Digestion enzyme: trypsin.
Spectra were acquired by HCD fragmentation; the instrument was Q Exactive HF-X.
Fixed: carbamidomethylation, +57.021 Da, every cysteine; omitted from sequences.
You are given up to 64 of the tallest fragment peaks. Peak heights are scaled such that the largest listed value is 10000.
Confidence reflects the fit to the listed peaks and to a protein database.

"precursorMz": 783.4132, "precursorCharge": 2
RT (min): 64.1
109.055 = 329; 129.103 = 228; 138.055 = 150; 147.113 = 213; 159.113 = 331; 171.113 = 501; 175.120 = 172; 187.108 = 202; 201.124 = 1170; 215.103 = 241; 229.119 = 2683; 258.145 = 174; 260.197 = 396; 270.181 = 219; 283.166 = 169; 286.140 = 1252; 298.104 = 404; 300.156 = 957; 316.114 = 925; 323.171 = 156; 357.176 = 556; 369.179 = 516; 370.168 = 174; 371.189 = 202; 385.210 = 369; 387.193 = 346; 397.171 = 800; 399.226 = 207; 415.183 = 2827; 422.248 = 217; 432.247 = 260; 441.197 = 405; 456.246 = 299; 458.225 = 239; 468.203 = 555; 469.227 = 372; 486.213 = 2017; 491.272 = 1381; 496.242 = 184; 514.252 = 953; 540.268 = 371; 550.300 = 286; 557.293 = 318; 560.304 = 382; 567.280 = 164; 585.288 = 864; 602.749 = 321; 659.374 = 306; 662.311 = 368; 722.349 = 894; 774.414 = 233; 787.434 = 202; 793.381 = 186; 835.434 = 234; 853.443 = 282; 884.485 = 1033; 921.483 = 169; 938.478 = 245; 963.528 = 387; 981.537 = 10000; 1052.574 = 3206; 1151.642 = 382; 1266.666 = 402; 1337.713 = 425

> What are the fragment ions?
y9 = 981.54, y10 = 1052.57, b4 = 415.18, b2 = 229.12, y9++ = 491.27, internal-ADV = 286.14, a2 = 201.12, y8 = 884.49, b3 = 300.16, b5 = 514.25, internal-EAD = 316.11, b6 = 585.29, b4-H2O = 397.17, internal-ADVA = 357.18, internal-VA = 171.11, y13 = 1337.71, internal-EAD-H2O = 298.10, y12 = 1266.67, y2 = 260.20, y9-H2O = 963.53, y5 = 560.30, y11 = 1151.64, y7-H2O++ = 385.21, a6 = 557.29, y6 = 659.37, internal-PPQVQ = 550.30, y4 = 432.25, internal-DV = 215.10, prec-H2O++ = 774.41, y1-H2O = 129.10, y1 = 147.11, internal-DV-CO = 187.11, y7 = 787.43, b5-H2O = 496.24, b6-H2O = 567.28, internal-PPQ = 323.17

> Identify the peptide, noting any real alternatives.
* VEADVAPPQVQGDLK (prob. 0.99)